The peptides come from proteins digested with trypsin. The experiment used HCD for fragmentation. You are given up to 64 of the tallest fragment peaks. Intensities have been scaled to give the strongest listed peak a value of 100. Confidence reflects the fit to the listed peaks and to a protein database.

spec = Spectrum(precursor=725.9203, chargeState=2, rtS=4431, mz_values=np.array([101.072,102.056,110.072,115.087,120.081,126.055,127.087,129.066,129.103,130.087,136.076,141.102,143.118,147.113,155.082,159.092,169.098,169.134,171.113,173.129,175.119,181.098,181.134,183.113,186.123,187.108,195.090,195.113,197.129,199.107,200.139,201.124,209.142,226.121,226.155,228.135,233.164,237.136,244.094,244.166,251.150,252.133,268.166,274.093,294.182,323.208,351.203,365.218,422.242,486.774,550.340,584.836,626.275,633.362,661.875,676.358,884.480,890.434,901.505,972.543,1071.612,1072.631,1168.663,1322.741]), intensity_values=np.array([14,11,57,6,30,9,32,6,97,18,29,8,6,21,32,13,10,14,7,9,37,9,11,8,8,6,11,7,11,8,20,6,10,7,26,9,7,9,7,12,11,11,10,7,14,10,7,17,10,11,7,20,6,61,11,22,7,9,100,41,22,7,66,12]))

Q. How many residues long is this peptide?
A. 13 amino acid residues.

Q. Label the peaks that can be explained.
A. 175.119 -> y1 +R, 676.358 -> y5, 901.505 -> y7 +PK, 972.543 -> y8 +A, 486.774 -> y8++, 1071.612 -> y9 +V, 1168.663 -> y10 +P, 584.836 -> y10++, 633.362 -> y11++ +P, 1322.741 -> y12 +G, 661.875 -> y12++, 186.123 -> b2 +KG, 550.340 -> b6, 884.480 -> y7-NH3, 169.098 -> b2-NH3, 127.087 -> internal-GP-CO, 143.118 -> internal-VA-CO, 155.082 -> internal-GP, 169.134 -> internal-PV-CO, 171.113 -> internal-VA, 195.113 -> internal-PP, 197.129 -> internal-PV, 226.155 -> internal-PK, 252.133 -> internal-GPP, 268.166 -> internal-PVA, 294.182 -> internal-PPV, 323.208 -> internal-PKP, 351.203 -> internal-GPPV, 365.218 -> internal-PPVA, 120.081 -> imm. F, 159.092 -> imm. W

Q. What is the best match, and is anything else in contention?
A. KGPPVAPKPAWFR
Confidence: 0.99
Also possible: -